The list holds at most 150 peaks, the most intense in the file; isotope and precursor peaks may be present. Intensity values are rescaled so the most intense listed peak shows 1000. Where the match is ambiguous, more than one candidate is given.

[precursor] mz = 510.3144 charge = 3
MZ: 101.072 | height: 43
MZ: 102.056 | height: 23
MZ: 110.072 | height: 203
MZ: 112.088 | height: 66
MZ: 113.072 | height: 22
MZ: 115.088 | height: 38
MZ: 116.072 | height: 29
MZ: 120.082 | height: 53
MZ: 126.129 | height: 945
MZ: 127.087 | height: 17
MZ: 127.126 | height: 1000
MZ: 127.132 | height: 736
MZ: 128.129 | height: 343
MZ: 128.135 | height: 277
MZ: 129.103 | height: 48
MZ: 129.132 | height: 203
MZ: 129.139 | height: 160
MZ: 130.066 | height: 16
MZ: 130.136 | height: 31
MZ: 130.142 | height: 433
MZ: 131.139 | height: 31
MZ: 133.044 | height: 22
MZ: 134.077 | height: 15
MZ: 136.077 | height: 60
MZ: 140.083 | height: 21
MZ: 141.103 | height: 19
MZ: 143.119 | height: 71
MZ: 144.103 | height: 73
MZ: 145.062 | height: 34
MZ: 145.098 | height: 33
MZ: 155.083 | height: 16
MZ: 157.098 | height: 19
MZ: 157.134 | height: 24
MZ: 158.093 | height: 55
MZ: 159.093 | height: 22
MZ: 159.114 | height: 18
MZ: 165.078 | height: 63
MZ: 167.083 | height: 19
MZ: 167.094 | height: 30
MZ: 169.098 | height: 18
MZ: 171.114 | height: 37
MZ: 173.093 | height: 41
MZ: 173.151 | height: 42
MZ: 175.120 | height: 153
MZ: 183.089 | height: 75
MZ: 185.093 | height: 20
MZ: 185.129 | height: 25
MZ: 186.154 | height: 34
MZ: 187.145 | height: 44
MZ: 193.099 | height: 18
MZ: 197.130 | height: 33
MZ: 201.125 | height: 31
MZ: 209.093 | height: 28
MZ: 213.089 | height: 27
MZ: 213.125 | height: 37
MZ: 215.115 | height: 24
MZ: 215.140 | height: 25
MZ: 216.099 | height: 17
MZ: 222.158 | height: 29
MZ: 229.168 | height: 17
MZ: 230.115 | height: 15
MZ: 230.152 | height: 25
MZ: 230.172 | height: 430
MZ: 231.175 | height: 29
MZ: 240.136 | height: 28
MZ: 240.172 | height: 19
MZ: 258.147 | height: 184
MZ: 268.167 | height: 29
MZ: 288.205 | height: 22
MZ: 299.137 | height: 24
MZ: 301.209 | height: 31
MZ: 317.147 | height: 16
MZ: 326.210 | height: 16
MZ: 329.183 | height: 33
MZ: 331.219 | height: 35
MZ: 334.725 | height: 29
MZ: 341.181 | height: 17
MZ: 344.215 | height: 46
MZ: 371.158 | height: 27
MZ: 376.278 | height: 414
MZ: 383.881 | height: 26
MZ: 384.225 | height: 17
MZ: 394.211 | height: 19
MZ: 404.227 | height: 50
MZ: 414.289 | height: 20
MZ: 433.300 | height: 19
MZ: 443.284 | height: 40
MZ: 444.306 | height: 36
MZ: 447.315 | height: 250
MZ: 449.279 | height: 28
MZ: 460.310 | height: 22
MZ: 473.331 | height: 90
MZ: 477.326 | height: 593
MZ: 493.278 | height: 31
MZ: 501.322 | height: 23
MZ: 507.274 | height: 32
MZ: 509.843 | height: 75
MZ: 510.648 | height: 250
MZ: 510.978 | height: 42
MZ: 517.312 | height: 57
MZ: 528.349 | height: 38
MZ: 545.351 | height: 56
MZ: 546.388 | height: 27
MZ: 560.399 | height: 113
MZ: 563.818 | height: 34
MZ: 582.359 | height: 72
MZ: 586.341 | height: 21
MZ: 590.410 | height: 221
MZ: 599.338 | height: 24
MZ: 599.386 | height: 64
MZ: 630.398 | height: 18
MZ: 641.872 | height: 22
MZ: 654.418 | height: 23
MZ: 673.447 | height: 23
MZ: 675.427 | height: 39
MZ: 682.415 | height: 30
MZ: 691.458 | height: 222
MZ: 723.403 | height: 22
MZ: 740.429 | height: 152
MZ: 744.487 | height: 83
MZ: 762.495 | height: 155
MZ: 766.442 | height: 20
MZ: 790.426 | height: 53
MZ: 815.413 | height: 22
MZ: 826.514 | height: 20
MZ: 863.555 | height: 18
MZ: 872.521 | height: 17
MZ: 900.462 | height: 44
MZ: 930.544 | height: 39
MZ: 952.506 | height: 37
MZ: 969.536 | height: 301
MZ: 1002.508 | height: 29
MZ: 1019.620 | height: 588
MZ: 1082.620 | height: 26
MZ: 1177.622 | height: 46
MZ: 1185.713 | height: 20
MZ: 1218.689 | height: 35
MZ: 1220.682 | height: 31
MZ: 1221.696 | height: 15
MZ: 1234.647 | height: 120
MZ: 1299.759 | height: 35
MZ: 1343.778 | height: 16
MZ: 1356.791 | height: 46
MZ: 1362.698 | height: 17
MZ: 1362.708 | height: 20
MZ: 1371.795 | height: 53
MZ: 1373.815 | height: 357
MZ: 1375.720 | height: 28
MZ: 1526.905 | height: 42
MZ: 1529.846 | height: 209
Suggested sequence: [+229.1629]-NVRPSADLAK[+229.1629] [99%]
Precursor mass error: +4.9 ppm
Matched intensity: 47%
Cleavages seen: 7 of 9
Taxon: Cupriavidus necator
Stretches of unproven order: P4-A6
Assigned peaks: immonium R-NH3 (112.09) | reporter ion (126.13) | reporter ion (127.13) | reporter ion (127.13) | reporter ion (128.13) | reporter ion (128.14) | reporter ion (129.13) | reporter ion (129.14) | reporter ion (130.14) | reporter ion (130.14) | reporter ion (131.14) | tag ion (230.17) | tag ion M+1 (231.18) | b_1 (344.22) | y_1 (376.28) | b_2 (443.28) | y_2 (447.32) | y_3 (560.40) | b_3-NH3 (582.36) | b_3 (599.39) | y_4 (675.43) | b_5-NH3 (766.44) | y_7 (930.54) | b_7-NH3 (952.51) | b_7 (969.54) | b_8 (1082.62) | y_9 (1185.71)

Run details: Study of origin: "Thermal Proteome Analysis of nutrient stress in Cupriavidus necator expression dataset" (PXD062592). The sample was obtained from Cupriavidus necator H16. The sample: strain: H16; material: cells. The digesting enzyme was trypsin. Spectrometer: Q Exactive. Fragments with a clear isotope pattern were recalculated as singly charged ions.